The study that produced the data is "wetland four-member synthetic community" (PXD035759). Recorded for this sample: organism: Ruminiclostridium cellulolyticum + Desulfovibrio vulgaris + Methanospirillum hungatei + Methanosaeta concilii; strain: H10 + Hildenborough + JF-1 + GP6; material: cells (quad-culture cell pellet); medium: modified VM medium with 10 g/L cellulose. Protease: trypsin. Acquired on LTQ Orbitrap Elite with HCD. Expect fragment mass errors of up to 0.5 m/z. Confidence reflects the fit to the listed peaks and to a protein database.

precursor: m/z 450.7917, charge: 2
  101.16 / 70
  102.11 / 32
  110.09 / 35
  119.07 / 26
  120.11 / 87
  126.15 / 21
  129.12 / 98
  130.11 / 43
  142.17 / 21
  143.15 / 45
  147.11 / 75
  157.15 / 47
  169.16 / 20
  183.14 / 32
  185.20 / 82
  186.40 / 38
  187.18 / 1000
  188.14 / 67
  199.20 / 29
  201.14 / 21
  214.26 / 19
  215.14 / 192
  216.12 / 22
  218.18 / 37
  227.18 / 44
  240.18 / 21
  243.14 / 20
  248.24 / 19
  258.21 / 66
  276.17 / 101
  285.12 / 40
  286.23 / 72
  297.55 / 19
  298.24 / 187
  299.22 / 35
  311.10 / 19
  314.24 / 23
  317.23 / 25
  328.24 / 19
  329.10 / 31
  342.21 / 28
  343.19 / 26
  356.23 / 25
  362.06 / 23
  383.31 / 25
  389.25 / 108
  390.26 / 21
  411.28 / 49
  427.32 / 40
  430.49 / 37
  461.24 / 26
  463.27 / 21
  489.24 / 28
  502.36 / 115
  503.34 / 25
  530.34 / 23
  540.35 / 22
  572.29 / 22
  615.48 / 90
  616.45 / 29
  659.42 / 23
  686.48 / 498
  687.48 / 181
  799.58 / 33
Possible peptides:
* TLAILIEK (near certain)
Mods: none; Chemical formula: C42H77N9O12; Calculated monoisotopic mass: 899.5692 Da; Matched intensity: 60%; Cleavages seen: 7 of 7; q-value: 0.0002; Protein: Threonine--tRNA ligase (thrS, B8I1C9); Location: 529-536; Taxon: Ruminiclostridium cellulolyticum; Residues whose order the peaks leave open: none
Marked peaks: {"147.11": "y1+ +K", "276.17": "y2+ +E", "389.25": "y3+ +I", "502.36": "y4+ +L", "615.48": "y5+ +I", "686.48": "y6+ +A", "799.58": "y7+ +L", "215.14": "b2+ +TL", "286.23": "b3+ +A", "129.12": "y1-H2O+", "187.18": "a2+", "390.26": "y3+ M+1", "503.34": "y4+ M+1", "616.45": "y5+ M+1", "687.48": "y6+ M+1"}